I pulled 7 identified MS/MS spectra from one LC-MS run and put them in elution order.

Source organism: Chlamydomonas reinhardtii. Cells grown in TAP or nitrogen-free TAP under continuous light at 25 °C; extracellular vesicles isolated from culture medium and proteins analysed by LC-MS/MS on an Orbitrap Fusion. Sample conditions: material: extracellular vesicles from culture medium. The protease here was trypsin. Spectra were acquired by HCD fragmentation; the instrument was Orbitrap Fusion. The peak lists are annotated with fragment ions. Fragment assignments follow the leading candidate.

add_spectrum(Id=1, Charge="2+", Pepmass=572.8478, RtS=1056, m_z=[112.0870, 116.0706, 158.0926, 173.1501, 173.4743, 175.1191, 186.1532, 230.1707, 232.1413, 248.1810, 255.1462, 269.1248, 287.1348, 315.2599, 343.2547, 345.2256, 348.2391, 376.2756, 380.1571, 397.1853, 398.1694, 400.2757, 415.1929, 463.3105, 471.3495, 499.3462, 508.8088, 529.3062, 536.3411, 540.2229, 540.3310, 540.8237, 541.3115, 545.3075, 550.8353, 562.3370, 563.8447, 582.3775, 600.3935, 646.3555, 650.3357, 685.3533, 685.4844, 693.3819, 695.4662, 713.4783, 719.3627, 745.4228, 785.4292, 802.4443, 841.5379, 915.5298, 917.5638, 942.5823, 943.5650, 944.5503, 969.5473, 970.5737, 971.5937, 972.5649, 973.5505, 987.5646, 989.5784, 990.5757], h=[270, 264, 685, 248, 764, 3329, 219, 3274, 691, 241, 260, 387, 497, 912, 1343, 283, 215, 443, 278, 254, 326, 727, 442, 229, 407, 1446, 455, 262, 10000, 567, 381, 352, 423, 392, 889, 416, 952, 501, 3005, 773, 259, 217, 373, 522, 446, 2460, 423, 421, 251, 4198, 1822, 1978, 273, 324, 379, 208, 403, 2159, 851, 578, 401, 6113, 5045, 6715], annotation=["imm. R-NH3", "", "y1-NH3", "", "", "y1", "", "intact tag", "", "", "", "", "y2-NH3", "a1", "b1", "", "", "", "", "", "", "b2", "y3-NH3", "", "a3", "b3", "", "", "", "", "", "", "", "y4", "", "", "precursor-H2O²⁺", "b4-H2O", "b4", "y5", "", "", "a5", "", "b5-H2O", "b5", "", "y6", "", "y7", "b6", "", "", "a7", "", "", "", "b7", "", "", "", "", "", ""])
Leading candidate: [+229.1629]-LGVTLQER (confident, 99%)

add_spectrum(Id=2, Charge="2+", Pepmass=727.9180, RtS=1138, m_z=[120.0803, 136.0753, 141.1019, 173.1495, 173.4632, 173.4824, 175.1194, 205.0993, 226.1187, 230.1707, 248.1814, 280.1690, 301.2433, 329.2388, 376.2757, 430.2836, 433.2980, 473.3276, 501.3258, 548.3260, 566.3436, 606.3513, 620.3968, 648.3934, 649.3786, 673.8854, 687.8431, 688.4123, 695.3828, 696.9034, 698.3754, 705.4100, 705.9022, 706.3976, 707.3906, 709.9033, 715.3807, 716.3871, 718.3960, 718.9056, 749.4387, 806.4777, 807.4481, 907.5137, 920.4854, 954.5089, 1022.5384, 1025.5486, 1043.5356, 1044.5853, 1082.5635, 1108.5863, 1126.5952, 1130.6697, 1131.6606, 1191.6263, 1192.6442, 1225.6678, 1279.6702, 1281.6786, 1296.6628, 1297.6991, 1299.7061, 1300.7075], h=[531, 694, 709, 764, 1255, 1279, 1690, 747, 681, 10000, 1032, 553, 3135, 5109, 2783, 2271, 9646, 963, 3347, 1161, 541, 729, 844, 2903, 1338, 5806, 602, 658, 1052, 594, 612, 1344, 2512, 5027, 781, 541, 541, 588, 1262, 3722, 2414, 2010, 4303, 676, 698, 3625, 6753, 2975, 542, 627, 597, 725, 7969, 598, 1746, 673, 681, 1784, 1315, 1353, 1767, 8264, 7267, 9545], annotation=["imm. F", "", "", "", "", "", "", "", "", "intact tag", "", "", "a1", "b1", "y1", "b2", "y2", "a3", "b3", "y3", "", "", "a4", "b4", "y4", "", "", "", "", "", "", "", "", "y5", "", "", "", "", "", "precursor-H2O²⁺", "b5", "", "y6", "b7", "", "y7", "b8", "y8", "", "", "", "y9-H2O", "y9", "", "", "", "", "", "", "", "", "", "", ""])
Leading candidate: [+229.1629]-VTAFTGTDGK[+229.1629] (confident, 99%)

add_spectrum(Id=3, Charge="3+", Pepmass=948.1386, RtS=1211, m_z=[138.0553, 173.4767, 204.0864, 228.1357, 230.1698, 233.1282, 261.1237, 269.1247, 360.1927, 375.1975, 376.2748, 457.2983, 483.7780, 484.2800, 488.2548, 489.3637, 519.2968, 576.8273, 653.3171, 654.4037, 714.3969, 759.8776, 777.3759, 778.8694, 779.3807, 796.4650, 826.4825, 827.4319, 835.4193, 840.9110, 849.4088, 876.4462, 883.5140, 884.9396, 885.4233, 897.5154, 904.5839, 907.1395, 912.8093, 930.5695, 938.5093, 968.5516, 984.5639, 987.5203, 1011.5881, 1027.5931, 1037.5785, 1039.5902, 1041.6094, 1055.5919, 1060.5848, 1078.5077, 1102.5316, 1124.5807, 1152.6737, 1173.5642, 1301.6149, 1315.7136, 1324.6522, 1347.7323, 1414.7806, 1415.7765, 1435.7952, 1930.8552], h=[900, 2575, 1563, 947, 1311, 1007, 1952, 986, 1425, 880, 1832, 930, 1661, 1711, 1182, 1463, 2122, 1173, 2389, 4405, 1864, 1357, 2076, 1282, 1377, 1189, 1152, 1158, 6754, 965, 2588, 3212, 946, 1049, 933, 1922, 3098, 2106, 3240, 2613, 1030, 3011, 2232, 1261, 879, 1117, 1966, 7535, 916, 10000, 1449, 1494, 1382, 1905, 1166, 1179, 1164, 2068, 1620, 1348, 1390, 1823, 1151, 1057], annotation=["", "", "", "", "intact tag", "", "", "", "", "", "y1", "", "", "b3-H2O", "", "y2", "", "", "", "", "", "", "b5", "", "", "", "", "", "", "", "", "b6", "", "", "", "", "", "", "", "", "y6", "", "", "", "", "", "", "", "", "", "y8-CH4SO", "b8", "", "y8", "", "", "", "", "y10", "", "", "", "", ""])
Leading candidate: [+229.1629]-NASM[+15.9949]QVSDNLNVAEGENSTM[+15.9949]LK[+229.1629] (fairly confident, 90%)

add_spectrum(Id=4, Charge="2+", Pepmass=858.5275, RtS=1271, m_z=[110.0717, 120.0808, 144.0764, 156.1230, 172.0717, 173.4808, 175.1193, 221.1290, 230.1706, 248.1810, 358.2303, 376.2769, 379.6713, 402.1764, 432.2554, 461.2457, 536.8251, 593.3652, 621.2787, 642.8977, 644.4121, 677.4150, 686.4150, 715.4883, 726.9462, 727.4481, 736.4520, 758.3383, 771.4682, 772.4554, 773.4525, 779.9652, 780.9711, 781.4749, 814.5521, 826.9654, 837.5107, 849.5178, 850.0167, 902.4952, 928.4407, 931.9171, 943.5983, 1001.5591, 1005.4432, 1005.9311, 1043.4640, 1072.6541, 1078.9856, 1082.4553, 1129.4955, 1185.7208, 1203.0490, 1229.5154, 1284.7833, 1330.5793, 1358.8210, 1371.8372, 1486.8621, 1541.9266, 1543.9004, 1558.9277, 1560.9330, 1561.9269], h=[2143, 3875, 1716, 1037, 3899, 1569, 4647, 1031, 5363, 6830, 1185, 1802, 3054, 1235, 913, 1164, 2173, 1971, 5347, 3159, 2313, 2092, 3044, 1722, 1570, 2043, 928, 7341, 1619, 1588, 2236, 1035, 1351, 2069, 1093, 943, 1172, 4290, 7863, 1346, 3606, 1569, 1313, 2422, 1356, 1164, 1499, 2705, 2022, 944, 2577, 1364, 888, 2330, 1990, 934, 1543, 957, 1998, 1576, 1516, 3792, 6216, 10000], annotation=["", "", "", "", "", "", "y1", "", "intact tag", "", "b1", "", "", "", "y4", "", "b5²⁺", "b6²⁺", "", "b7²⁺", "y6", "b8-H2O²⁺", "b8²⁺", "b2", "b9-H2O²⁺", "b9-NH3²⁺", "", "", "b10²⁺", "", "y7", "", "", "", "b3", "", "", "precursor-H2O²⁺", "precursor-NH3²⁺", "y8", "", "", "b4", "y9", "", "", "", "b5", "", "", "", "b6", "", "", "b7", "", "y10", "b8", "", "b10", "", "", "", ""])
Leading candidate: [+229.1629]-QK[+229.1629]VEEIVSVAR (confident, 99%)

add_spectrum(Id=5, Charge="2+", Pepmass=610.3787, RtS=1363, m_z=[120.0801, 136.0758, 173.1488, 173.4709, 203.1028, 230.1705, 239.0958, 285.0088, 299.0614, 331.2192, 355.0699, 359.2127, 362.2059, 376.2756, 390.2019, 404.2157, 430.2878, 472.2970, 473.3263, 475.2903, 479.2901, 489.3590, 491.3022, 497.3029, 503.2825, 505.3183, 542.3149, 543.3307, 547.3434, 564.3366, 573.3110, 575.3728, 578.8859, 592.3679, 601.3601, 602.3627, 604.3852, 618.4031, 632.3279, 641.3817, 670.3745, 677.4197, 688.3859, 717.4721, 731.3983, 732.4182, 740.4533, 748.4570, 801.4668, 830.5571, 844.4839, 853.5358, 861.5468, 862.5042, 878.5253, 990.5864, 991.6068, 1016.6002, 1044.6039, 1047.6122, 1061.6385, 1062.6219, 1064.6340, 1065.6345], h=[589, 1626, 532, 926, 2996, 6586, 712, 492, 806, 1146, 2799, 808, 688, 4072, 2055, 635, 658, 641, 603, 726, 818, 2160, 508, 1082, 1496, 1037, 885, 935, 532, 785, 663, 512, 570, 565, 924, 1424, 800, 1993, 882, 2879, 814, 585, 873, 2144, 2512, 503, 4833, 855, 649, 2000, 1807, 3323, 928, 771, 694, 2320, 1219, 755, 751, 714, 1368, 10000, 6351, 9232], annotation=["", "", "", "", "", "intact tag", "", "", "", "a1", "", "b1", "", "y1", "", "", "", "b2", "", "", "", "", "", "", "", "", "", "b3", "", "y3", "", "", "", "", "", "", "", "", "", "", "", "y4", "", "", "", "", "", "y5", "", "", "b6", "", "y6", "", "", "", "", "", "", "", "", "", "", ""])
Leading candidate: [+229.1629]-EIALGMK[+229.1629] (fairly confident, 90%)

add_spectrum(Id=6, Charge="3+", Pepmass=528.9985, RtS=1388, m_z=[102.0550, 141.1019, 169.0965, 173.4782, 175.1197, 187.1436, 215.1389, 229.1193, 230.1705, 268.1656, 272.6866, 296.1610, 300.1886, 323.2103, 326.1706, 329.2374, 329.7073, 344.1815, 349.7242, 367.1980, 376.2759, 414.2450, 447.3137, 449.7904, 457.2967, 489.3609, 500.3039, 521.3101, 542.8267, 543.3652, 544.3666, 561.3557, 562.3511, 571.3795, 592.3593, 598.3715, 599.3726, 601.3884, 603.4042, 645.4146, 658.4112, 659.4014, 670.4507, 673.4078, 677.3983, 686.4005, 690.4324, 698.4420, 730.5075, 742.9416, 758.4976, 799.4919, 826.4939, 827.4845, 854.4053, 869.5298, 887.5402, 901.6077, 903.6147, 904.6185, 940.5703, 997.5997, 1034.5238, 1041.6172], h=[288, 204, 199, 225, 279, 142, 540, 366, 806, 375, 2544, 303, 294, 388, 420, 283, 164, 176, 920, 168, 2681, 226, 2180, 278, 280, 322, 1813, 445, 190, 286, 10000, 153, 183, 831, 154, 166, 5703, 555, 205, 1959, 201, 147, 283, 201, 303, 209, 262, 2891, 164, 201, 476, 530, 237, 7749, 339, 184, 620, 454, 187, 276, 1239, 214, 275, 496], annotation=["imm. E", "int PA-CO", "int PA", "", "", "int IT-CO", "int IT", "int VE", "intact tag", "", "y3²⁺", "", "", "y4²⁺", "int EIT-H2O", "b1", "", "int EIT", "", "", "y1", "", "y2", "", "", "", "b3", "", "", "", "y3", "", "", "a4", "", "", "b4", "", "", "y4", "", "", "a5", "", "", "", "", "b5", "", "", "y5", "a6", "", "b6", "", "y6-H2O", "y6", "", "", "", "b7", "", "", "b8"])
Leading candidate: [+229.1629]-VGNVVEITPAK[+229.1629] (confident, 99%)

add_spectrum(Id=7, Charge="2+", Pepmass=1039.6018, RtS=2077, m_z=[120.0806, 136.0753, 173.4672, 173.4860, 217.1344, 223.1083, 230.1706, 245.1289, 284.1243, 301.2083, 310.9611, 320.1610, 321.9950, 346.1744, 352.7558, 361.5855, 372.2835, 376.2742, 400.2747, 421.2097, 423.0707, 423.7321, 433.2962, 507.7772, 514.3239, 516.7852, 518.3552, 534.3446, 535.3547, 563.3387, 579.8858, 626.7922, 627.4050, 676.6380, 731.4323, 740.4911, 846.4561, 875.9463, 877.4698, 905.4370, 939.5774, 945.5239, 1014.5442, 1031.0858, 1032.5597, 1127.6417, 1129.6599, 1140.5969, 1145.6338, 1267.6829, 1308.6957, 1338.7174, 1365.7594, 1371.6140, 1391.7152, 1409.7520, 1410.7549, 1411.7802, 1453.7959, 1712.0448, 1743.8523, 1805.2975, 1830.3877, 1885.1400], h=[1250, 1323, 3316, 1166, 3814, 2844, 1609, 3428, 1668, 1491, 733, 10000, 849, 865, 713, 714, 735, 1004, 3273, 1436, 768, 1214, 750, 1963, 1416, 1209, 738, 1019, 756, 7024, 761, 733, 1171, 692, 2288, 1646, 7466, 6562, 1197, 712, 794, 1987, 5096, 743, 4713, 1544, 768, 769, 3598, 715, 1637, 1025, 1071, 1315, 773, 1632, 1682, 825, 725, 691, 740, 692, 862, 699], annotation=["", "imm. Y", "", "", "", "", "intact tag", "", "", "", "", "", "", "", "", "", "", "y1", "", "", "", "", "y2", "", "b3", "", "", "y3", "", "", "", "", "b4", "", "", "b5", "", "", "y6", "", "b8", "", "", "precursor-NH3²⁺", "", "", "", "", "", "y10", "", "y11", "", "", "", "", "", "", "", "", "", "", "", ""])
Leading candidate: [+229.1629]-GNLLLAGAVYDLDTGK[+229.1629] (fairly confident, 90%)